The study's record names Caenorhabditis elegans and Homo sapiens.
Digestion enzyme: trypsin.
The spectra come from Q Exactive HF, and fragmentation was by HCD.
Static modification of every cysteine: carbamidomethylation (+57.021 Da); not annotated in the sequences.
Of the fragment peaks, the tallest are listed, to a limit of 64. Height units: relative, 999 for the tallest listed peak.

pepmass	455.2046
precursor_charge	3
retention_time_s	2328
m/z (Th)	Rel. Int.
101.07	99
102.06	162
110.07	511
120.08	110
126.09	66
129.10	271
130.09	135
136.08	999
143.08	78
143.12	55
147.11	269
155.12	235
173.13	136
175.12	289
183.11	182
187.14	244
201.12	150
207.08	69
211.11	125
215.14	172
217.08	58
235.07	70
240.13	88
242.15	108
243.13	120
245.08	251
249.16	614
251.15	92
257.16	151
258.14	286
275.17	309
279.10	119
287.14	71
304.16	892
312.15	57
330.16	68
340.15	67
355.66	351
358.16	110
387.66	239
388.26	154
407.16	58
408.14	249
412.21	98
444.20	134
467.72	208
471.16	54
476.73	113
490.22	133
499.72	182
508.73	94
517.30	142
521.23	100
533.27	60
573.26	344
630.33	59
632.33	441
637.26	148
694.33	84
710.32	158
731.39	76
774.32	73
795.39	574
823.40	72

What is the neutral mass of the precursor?
It comes to 1362.592 Da, via (m/z − 1.00728) × 3.

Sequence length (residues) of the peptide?
The peptide is 11 residues long.

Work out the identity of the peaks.
y1: 175.12
y2: 304.16
y4: 490.22
y5: 637.26
y6: 774.32
y6 2+: 387.66
y7 2+: 444.20
y8 2+: 508.73
b2: 235.07
y2-NH3: 287.14
y5-CH4SO: 573.26
y6-CH4SO: 710.32
y6-CH4SO 2+: 355.66
y7-CH4SO: 823.40
y7-CH4SO 2+: 412.21
y8-CH4SO 2+: 476.73
y8-H2O 2+: 499.72
a2: 207.08
int SLE-H2O: 312.15
int SLE: 330.16
int HM(ox)AD: 471.16
immonium E: 102.06
immonium H: 110.07

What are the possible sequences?
M(ox)SLELHM(ox)ADER
P(correct): 99%
Also possible: none in contention